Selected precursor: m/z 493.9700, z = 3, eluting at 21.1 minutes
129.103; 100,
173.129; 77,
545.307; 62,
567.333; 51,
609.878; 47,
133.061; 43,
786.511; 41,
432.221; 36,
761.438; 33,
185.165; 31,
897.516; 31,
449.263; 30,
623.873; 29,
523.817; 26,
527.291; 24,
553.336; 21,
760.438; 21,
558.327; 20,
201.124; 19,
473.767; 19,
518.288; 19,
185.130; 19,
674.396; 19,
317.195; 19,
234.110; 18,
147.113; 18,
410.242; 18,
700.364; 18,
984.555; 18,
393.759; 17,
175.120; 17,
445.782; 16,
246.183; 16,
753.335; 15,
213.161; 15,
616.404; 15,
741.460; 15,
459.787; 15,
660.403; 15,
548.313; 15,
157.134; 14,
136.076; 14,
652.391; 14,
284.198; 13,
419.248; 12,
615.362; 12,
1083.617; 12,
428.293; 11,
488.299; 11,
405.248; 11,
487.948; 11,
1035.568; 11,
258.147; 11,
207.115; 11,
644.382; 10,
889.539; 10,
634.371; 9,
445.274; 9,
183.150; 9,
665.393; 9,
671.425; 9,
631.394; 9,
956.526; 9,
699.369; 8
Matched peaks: 175.120: y(1)+ +R | 671.425: y(6)+ | 897.516: y(8)+ +PE | 449.263: y(8)++ | 984.555: y(9)+ +S | 1083.617: y(10)+ +V | 634.371: y(12)++ +AI | 213.161: b(2)+ +IV | 284.198: b(3)+ +A | 644.382: b(13)-H2O++ | 185.165: a(2)+ | 488.299: parent-NH3+++
Best match: IVAIVSPESAPIKR, probability 99%
Elemental formula: C67H118N18O19
Calculated monoisotopic mass: 1478.8821 Da
Mass error: +4.1 ppm
Explained intensity: 15%
Cleavages seen: 7 of 13
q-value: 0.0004
Measured neutral mass: 1478.888 Da
Order not fixed by the main ion series: I1-V2, P7-E8, S9-K13

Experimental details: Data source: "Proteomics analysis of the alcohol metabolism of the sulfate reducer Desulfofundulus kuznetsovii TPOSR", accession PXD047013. organism=Desulfofundulus sp. TPOSR. Recorded for this sample: strain: TPOSR (DSM 110707); genome: GCF_011393055.1; material: cells; treatment: lactate (20 mM) as electron donor; time: mid-exponential phase. Digested with trypsin. Instrument: Orbitrap Exploris 480, HCD.